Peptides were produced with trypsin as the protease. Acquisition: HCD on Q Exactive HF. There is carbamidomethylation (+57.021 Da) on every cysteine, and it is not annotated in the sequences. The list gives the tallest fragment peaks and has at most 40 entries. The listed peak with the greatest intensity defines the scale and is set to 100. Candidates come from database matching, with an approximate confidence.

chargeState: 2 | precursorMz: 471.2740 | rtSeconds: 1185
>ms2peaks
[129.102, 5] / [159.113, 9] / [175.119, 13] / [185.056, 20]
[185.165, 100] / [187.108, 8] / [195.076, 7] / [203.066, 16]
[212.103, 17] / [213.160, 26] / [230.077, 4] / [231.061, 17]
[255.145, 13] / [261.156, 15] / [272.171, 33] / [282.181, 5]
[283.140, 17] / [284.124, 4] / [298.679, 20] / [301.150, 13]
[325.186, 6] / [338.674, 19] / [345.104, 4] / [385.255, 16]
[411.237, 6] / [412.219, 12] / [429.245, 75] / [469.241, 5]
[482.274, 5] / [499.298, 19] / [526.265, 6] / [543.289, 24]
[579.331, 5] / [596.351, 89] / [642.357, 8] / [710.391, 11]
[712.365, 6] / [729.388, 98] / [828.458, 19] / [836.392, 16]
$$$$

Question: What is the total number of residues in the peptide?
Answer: The peptide is 9 residues long.

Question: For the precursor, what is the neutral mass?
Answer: 940.533 Da, i.e. (m/z − 1.00728) × 2.

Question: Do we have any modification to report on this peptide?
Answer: No, none to report.

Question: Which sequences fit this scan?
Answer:
* IVSVNPANK (high, 99%)

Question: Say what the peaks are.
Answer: 129.102: y1-H2O; 159.113: int. VS-CO; 185.165: a2; 187.108: int. VS; 212.103: int. NP; 213.160: b2; 261.156: y2; 282.181: b3-H2O; 283.140: int. NPA; 301.150: int. SVN; 411.237: y4-H2O; 412.219: y4-NH3; 429.245: y4; 526.265: y5-NH3; 543.289: y5; 642.357: y6; 712.365: y7-NH3; 729.388: y7; 828.458: y8

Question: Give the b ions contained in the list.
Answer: b2.

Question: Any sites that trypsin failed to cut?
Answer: Missed cleavages: none.

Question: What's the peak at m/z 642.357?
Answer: The peak at m/z 642.357 is y6: the last 6 residues (VNPANK), charge 1+.

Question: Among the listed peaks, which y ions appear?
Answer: y2, y4, y5, y6, y7 and y8.